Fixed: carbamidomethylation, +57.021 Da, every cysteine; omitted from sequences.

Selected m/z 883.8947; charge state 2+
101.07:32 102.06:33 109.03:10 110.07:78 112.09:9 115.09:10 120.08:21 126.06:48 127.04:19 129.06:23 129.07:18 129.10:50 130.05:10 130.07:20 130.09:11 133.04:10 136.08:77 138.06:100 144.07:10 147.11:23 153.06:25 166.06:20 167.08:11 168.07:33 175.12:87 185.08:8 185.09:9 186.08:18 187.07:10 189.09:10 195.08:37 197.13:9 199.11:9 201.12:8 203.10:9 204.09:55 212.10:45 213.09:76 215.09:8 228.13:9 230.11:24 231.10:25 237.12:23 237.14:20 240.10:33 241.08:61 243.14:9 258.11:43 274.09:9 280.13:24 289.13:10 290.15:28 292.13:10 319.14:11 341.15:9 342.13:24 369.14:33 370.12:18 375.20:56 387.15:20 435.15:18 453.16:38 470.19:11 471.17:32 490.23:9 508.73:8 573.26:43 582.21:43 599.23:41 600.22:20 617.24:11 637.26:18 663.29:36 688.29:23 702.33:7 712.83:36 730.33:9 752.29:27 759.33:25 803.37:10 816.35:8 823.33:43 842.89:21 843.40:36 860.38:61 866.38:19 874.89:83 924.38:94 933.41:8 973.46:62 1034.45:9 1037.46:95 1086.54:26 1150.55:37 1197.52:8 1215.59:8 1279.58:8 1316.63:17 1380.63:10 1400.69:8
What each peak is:
- 101.07: a1+
- 102.06: imm. E
- 112.09: imm. R-NH3
- 175.12: y1+
- 230.11: a2+
- 240.10: b2-H2O+
- 241.08: b2-NH3+
- 258.11: b2+
- 369.14: b3-H2O+
- 370.12: b3-NH3+
- 375.20: y3+
- 387.15: b3+
- 435.15: internal TADM[Oxidation]
- 470.19: b4-H2O+
- 471.17: b4-NH3+
- 490.23: y4+
- 573.26: y5-CH4SO+
- 599.23: b5-H2O+
- 600.22: b5-NH3+
- 617.24: b5+
- 637.26: y5+
- 688.29: y6-CH4SO+
- 702.33: a6+
- 730.33: b6+
- 752.29: y6+
- 759.33: y7-CH4SO+
- 823.33: y7+
- 860.38: y8-CH4SO+
- 874.89: prec-H2O++
- 924.38: y8+
- 973.46: y9-CH4SO+
- 1037.46: y9+
- 1086.54: y10-CH4SO+
- 1150.55: y10+
- 1215.59: y11-CH4SO+
- 1279.58: y11+
- 1380.63: y12+
Assignment: QEETEILTADM[Oxidation]DAER (0.99)
Modifications: oxidation on M11 | Molecular formula: C70H115N19O32S | Theoretical neutral mass: 1765.7676 Da | Matched intensity: 47% | Cleavages seen: 12 of 14 | Protein: Complement factor I (CFI, P05156)

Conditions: Species sampled: Homo sapiens. The study characterizes chondroitin sulfate linkage and heavy-chain cross-linkage region glycopeptides of the inter-alpha-trypsin inhibitor complex (bikunin) from human plasma, urine and cerebrospinal fluid. Tryptic glycopeptides were enriched by strong anion exchange with stepwise NaCl elution, partially depolymerized with chondroitinase ABC, and analyzed by LC-MS/MS under varying HCD conditions, including sodium adduct analysis and beta elimination. Trypsin digestion, strong anion exchange enrichment with 0.4/0.8/1.6 M NaCl elution, chondroitinase ABC partial depolymerization; LC-MS/MS with HCD on Q Exactive (some on Orbitrap Fusion); variable collision energy and sodium adducts. Sample conditions: material: cerebrospinal fluid; extract: strong anion exchange eluate, 0.8 M NaCl, chondroitinase ABC; method: Q Exactive, HCD. MS/MS fragmentation: HCD.